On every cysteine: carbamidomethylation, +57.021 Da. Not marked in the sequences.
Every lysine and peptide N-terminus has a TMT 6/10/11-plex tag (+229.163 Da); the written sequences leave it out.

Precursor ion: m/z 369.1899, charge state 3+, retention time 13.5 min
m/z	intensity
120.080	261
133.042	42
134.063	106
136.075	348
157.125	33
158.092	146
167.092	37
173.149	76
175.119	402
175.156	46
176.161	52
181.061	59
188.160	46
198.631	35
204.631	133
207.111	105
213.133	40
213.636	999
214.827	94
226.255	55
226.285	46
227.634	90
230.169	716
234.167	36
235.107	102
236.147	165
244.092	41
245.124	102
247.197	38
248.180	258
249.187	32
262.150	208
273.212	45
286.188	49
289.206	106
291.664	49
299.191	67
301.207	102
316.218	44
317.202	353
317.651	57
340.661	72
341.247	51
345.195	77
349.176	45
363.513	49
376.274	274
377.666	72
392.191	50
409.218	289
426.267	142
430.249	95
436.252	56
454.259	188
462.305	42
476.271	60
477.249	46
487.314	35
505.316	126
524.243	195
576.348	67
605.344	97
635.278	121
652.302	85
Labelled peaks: 175.12 is y1, 262.15 is y2, 409.22 is y3, 524.24 is y4, 652.30 is y5, 317.20 is b1, 454.26 is b2, 227.63 is b2(2+), 291.66 is b3(2+), 349.18 is b4(2+), 158.09 is y1-NH3, 245.12 is y2-NH3, 392.19 is y3-NH3, 635.28 is y5-NH3, 317.65 is y5-H2O(2+), 436.25 is b2-H2O, 340.66 is b4-NH3(2+), 289.21 is a1, 426.27 is a2, 363.51 is precursor-NH3(3+), 120.08 is Imm-F, 230.17 is intact tag
First choice: SHQDFSR
Confidence: confident
Elemental formula: C44[13C]4H73N14[15N]O15; Error: -3.3 ppm; Intensity explained: 46%; Bond coverage: 6 of 6; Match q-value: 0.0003; Organism: Homo sapiens; Precursor neutral mass: 1104.548 Da; Residues the ladder does not order: none

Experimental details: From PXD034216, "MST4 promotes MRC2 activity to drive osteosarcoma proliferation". Sample: Homo sapiens. Sample conditions: strain: SaOS-2; material: osteosarcoma cells; tmt mix: MST4 overexpression and empty vector control, three replicates each. Protease: trypsin. Fragment spectra were generated by HCD and measured on Orbitrap Fusion.